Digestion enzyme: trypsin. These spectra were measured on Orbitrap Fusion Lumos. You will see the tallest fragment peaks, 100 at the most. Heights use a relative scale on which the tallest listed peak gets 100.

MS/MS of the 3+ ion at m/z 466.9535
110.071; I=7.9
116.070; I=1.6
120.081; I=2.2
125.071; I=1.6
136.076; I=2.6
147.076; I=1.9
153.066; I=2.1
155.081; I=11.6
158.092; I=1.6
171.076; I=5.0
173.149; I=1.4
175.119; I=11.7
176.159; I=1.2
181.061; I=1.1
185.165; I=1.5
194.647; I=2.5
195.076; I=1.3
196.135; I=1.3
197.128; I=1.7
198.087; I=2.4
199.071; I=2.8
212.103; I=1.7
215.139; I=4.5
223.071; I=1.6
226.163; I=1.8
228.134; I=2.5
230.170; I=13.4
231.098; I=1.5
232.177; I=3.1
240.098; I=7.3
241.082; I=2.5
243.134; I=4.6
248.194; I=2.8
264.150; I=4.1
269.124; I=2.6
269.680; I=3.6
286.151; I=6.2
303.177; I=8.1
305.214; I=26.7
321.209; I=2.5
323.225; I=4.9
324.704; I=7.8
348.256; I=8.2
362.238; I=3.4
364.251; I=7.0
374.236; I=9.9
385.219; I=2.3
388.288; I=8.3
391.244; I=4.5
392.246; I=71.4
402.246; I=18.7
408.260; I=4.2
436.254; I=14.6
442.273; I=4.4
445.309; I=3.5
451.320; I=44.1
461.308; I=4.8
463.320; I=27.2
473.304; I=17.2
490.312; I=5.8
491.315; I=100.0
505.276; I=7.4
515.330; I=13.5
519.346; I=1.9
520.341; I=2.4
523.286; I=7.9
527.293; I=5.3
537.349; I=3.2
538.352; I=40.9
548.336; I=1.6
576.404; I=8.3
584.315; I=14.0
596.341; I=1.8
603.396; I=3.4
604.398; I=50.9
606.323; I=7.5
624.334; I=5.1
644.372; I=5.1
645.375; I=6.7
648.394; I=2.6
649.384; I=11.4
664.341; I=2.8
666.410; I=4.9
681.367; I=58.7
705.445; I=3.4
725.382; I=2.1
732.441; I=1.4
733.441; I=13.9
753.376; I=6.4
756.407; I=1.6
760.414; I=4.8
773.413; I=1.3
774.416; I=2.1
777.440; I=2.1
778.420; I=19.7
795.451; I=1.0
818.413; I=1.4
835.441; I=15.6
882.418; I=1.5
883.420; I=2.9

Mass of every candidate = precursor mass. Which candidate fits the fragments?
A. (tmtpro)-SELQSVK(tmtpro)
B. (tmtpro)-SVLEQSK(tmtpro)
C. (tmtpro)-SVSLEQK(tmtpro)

B fits best. Counting the matched b and y ions gives 3 for A, 10 for B and 4 for C.

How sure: firm
Marked peaks:
mz,ion
215.139,int LE-CO
226.163,y(1)++
243.134,int LE
269.680,y(2)++
305.214,tag ion
324.704,y(3)-H2O++
364.251,a(1)
392.246,b(1)
451.320,y(1)
463.320,a(2)
473.304,b(2)-H2O
491.315,b(2)
520.341,y(2)-H2O
538.352,y(2)
576.404,a(3)
604.398,b(3)
648.394,y(3)-H2O
649.384,y(3)-NH3
666.410,y(3)
705.445,a(4)
733.441,b(4)
777.440,y(4)-H2O
778.420,y(4)-NH3
795.451,y(4)